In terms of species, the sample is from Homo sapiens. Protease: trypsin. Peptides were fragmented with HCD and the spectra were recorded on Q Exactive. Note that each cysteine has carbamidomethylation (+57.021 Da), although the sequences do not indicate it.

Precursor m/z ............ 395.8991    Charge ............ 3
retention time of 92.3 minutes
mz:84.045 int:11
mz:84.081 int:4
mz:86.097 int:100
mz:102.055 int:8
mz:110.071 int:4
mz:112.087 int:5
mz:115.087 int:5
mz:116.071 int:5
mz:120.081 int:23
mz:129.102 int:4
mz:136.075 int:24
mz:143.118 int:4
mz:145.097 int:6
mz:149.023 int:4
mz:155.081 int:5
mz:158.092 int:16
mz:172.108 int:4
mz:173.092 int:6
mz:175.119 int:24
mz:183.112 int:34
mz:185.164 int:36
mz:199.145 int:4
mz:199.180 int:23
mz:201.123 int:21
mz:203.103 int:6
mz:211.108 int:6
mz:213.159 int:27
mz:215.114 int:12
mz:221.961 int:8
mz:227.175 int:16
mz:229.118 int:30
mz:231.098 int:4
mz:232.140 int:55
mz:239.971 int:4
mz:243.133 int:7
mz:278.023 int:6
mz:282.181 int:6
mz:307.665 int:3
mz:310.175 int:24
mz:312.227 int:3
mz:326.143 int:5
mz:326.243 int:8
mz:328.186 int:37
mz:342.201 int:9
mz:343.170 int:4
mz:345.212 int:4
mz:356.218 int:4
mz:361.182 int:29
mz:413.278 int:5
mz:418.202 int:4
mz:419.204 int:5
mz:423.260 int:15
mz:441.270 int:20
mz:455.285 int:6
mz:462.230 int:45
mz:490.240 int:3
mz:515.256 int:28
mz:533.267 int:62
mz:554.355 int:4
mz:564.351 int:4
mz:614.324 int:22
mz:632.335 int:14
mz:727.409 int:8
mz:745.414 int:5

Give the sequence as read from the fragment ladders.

The precursor's neutral mass is 1184.675 Da, given m/z 395.8991 and charge 3+.

Starting from water plus a proton (19.018), the y series reads from the C-terminus:
y1 175.119: +156.101 = R
y2 232.140: +57.021 = G
y3 361.182: +129.042 = E
y4 462.230: +101.048 = T
y5 533.267: +71.037 = A
y6 632.335: +99.068 = V
y7 745.414: +113.079 = L/I
Difference between MH+ and the last y ion: 440.27 = residues left unassigned

Take a proton (1.007) as the start and read the b series from the N-terminus:
b2 229.118: +228.111 = a gap that fits D + L/I, or E + V, or M + P (order open)
b3 328.186: +99.068 = V
b4 441.270: +113.084 = L/I
b5 554.355: +113.085 = L/I

Combined: <228.111>VLLVATEGR. These steps give only the mass of each gap. Leu and Ile weigh the same, so both are written L.

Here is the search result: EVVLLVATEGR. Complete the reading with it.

- EV: calculated 228.111, observed 228.111
Peptide mass: 1184.676 Da (calculated).

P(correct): 0.99
Ion assignments: y1 175.12 | y2 232.14 | y3 361.18 | y4 462.23 | y5 533.27 | y6 632.34 | y7 745.41 | b2 229.12 | b3 328.19 | b4 441.27 | b5 554.36 | y1-NH3 158.09 | y2-NH3 215.11 | y3-H2O 343.17 | y5-H2O 515.26 | y6-H2O 614.32 | y6-H2O++ 307.67 | y7-H2O 727.41 | b2-H2O 211.11 | b3-H2O 310.18 | b4-H2O 423.26 | a1 102.06 | a2 201.12 | a4 413.28 | internal AT-CO 145.10 | internal AT-H2O 155.08 | internal AT 173.09 | internal VL-CO 185.16 | internal VV 199.15 | internal LL-CO 199.18 | internal TE-CO 203.10 | internal VL 213.16 | internal LL 227.18 | internal TE 231.10 | internal VVL 312.23 | internal VLL 326.24 | Imm-E-H2O 84.05 | Imm-L/I 86.10 | Imm-R-NH3 112.09